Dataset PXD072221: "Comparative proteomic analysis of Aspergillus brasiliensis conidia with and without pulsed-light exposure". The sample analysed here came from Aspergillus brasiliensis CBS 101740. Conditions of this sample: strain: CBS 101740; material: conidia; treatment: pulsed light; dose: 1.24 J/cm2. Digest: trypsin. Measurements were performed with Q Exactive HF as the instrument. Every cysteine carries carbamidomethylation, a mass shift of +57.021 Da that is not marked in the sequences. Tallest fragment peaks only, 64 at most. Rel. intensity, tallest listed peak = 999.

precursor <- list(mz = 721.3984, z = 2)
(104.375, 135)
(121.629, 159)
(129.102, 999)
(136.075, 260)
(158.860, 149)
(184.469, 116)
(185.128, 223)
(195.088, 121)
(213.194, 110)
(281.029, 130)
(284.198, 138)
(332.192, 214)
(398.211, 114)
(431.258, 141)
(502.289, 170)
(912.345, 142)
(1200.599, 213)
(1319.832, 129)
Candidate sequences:
  KLYCIYVAVGQK (90%)
PTMs: only the fixed ones; Molecular formula: C67H108N16O17S; Error: +1.6 ppm; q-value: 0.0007; From protein: ATP synthase subunit alpha (ASPBRDRAFT_43049, A0A1L9UJ47); Position in protein: 155-166; Precursor neutral mass: 1440.782 Da
Fragment matches: y1-H2O = 129.102; immonium Y = 136.075; y3 = 332.192; y4 = 431.258; y5 = 502.289; y10 = 1200.599